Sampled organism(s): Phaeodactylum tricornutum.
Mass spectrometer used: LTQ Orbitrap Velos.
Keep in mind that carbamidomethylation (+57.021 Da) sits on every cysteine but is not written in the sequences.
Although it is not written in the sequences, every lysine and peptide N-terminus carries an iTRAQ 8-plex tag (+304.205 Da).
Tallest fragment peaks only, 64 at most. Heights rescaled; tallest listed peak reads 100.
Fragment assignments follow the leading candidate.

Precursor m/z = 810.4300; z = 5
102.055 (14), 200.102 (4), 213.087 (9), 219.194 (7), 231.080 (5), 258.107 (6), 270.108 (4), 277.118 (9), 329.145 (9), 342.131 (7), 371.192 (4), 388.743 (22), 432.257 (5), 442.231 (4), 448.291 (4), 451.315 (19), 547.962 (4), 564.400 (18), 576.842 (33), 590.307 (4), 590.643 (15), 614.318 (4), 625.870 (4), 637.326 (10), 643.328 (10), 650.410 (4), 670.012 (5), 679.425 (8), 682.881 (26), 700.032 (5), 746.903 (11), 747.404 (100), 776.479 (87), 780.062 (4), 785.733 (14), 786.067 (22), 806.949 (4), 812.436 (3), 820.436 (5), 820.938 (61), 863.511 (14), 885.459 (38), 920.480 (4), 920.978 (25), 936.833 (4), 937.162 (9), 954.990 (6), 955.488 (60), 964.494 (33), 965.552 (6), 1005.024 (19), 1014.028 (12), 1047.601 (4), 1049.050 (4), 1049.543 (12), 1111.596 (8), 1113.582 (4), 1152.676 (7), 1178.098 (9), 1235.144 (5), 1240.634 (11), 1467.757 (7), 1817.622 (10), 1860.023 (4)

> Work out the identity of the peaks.
102.06 E immonium; 200.10 internal AQ; 213.09 internal PD; 258.11 internal QE; 277.12 internal EF; 329.15 internal AQE; 342.13 internal EPD; 371.19 internal QEL; 388.74 y4++; 432.26 y5++; 442.23 internal AQEL; 448.29 b3++; 451.32 y1; 564.40 y2; 576.84 b6++; 679.43 y3; 682.88 b8++; 747.40 b9++; 776.48 y4; 820.94 b10++; 863.51 y5; 885.46 b11++; 920.98 b12++; 955.49 b13-H2O++; 964.49 b13++; 1005.02 b14-H2O++; 1014.03 b14++; 1047.60 y7-CH4SO; 1049.54 b15++; 1111.60 y7; 1113.58 b16++; 1152.68 b6; 1178.10 b17++; 1240.63 y8; 1467.76 y10

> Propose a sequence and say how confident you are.
KSAGAEPDEFEASVAQELLNLEM(ox)TSPDLK - 99%

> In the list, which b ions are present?
b3, b6, b8, b9, b10, b11, b12, b13, b14, b15, b16 and b17.